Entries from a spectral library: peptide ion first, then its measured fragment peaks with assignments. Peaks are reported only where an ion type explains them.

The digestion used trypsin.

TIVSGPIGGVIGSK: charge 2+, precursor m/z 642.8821
    84.080|15 <imm K-17>
    86.095|38 <imm L/I>
    129.105|8 <y1-18>
    147.112|8 <y1>
    187.142|100 <a2>
    215.135|32 <b2>
    242.112|9 <internal SGP>
    273.158|7 <y3-18>
    291.166|18 <y3>
    314.212|7 <b3>
    404.253|25 <y4>
    503.320|6 <y5>
    560.343|11 <y6>
    617.363|24 <y7>
    730.440|10 <y8>
    827.508|14 <y9>
    884.522|13 <y10>
    953.548|6 <y11-18>
    971.544|10 <y11>
    1070.624|10 <y12>
Match confidence: very high, 99%

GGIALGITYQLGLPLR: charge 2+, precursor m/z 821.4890
    136.076|15 <imm Y>
    143.118|5 <internal GI-28>
    157.134|6 <internal IA-28>
    171.113|4 <internal GI>
    175.119|18 <y1>
    185.129|4 <internal IA>
    197.127|4 <internal IT-18>
    200.139|5 <a3>
    215.139|7 <internal IT>
    228.134|48 <b3>
    242.149|12 <internal QL>
    271.176|18 <y2-17>
    299.171|54 <b4>
    368.230|14 <y3-17>
    384.263|21 <a5>
    385.255|41 <y3>
    412.254|4 <b5>
    441.281|15 <a6>
    469.277|14 <b6>
    498.343|7 <y4>
    555.360|33 <y5>
    668.445|15 <y6>
    796.505|19 <y7>
    959.559|33 <y8>
    1060.618|79 <y9>
    1173.707|18 <y10>
    1230.723|100 <y11>
    1343.801|30 <y12>
Match confidence: very high, 99%